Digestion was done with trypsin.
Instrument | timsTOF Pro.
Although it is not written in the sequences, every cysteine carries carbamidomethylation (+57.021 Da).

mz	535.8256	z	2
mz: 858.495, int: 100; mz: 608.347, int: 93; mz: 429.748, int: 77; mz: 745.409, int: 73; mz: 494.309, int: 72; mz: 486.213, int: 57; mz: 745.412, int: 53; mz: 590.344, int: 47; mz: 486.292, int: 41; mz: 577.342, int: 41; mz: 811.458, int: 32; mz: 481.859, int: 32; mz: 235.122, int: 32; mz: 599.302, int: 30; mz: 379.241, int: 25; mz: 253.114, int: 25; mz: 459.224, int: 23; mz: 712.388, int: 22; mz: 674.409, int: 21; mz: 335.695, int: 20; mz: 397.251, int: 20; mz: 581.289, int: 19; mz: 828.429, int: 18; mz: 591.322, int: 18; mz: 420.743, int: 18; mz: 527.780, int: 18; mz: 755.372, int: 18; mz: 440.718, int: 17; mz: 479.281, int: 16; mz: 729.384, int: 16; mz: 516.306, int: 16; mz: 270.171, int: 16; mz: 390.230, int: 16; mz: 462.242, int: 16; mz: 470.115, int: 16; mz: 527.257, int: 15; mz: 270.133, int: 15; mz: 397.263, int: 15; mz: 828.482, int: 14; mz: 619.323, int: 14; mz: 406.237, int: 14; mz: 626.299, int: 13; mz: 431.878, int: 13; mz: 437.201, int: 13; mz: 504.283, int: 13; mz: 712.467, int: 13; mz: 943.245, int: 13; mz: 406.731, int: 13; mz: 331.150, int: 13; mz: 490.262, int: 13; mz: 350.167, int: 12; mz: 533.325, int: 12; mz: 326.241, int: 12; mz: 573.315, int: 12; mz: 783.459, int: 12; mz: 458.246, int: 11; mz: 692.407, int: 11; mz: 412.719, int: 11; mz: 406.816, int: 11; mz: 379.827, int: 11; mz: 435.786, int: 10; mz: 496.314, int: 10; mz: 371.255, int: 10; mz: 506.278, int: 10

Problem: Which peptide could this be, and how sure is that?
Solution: VILHNPHLK (prob. 99%)

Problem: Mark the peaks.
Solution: 326.241 (b(3)) | 379.241 (y(3)-H2O) | 397.251 (y(3)) | 406.237 (b(7)²⁺) | 429.748 (y(7)²⁺) | 462.242 (internal LHNP) | 486.292 (y(8)²⁺) | 494.309 (y(4)) | 577.342 (b(5)) | 591.322 (y(5)-NH3) | 608.347 (y(5)) | 674.409 (b(6)) | 745.409 (y(6)) | 783.459 (a(7)) | 811.458 (b(7)) | 858.495 (y(7))

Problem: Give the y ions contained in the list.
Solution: y3, y4, y5, y6, y7 and y8.

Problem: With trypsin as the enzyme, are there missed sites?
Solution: The peptide contains none.

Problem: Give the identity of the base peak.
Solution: It is y(7) at m/z 858.495: the last 7 residues (LHNPHLK), charge 1+.

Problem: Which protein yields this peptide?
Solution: NACHT, LRR and PYD domains-containing protein 9 (NLRP9, Q288C4), residues 685 to 693.